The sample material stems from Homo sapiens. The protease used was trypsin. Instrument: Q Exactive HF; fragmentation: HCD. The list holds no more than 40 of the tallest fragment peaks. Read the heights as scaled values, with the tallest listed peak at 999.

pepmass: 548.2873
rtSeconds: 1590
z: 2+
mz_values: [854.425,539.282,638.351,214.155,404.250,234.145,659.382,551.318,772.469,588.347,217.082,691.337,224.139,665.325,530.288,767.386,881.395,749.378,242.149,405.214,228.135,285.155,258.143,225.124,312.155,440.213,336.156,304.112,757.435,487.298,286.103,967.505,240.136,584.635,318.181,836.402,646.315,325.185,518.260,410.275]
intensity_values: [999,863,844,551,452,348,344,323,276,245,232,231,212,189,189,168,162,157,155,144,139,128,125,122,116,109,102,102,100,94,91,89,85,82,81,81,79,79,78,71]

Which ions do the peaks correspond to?
y2 +SK	234.15
y3 +K(ac)	404.25
y4 +F	551.32
y5 +S	638.35
y6 +E	767.39
y7 +S	854.43
y8 +L	967.51
b2 +QL	242.15
y6-H2O	749.38
b2-H2O	224.14
b2-NH3	225.12
b3-NH3	312.16
b4-H2O	440.21
a2	214.16
p-H2O^2+	539.28
int SE	217.08
int K(ac)S	258.14
int SES-H2O	286.10
int SES	304.11
int FK(ac)	318.18
int SFK(ac)	405.21

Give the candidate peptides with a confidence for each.
1. QLSESFK(ac)SK: firm

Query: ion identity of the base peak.
Ion: y7. m/z: 854.425. Corresponds to the last 7 residues (SESFKSK), charge 1+.

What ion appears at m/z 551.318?
The ion y4 gives the peak at m/z 551.318; it corresponds to the last 4 residues (FKSK), charge 1+.

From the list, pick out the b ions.
b2.

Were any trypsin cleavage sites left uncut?
No, none.